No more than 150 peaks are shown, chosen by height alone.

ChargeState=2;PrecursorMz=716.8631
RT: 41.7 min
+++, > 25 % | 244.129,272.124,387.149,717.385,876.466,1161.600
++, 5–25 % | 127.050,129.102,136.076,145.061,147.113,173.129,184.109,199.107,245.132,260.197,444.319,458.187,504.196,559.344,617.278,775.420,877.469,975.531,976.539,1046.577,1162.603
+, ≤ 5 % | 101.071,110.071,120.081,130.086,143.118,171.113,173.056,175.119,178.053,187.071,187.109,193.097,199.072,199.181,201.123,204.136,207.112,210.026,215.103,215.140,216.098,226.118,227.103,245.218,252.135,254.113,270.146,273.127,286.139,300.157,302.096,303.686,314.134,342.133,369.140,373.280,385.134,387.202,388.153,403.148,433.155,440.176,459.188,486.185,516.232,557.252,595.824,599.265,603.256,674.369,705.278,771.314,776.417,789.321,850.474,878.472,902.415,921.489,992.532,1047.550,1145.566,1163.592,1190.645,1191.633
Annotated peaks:
ion	m/z
y1 +K	147.11
y2 +L	260.20
y3 +I	373.28
y4 +A	444.32
y5 +D	559.34
y6 +D	674.37
y7 +T	775.42
y8 +T	876.47
y9 +V	975.53
y10 +A	1046.58
y11 +D	1161.60
b2 +D(cam)V	272.12
b3 +D	387.15
b4 +A	458.19
b5 +V	557.25
y1-H2O	129.10
y1-NH3	130.09
b2-H2O	254.11
b3-H2O	369.14
b4-H2O	440.18
a1	145.06
a2	244.13
internal-AV-CO	143.12
internal-AV	171.11
internal-VT-CO	173.13
internal-DA	187.07
internal-VD-CO	187.11
internal-VT	201.12
internal-VD	215.10
internal-VDA	286.14
internal-DAI	300.16
internal-DDA	302.10
internal-TDDA	403.15
internal-TTDD	433.16
a2+i	245.13
b2+i	273.13
b3+i	388.15
b4+i	459.19
y7+i	776.42
y8+i	877.47
y8+2i	878.47
y9+i	976.54
y11+i	1162.60
Candidates, best first: {"D(cam)VDAVTTDDAILK": 0.45, "(cam)-DVDAVTTDDAILK": 0.45}
Localization is not certain.
Protein: ABC transporter substrate-binding protein (RAM_12015, A0A9R0NUI9)
Location: 223-235
Precursor neutral mass: 1431.712 Da

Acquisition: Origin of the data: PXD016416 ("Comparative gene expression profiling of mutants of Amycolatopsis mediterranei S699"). Taxonomy: Amycolatopsis mediterranei S699. Experimental condition: material: cells. Cleaved with trypsin. Measurements were performed with Q Exactive as the instrument.